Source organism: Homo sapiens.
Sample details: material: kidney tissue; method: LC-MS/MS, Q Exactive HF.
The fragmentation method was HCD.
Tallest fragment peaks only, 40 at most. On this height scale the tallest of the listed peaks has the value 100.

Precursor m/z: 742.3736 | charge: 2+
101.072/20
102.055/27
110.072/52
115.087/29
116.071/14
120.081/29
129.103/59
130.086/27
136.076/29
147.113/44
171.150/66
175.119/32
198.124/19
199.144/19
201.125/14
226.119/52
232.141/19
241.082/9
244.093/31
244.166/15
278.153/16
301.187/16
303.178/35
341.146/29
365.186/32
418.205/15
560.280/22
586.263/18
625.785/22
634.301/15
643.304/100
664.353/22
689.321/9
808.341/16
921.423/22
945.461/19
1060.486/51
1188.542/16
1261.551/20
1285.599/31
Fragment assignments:
  147.113 y1 +K
  278.153 y2 +M
  365.186 y3 +S
  664.353 y5 +WL
  945.461 y8 +GSH
  1060.486 y9 +D
  1188.542 y10 +Q
  1285.599 y11 +P
  643.304 y11^2+
  199.144 b2 +VV
  560.280 b10^2+
  129.103 y1-H2O
  130.086 y1-NH3
  586.263 y10-NH3^2+
  634.301 y11-H2O^2+
  171.150 a2
  198.124 internal PQ-CO
  201.125 internal LS
  226.119 internal PQ
  244.093 internal QD
  341.146 internal PQD
  101.072 Imm-Q
  110.072 Imm-H
Best hit: VVPQDGSHWLSMK (confidence 99%)
Chemical formula: C66H102N18O19S
Monoisotopic mass: 1482.7289 Da
Error: +2.5 ppm
Intensity explained: 68%
Protein: UDP-glucuronosyltransferase 1A6 (UGT1A6, P19224)
Position in protein: 31-43
Organism: Homo sapiens
Residues the ladder does not order: G6-H8, W9-L10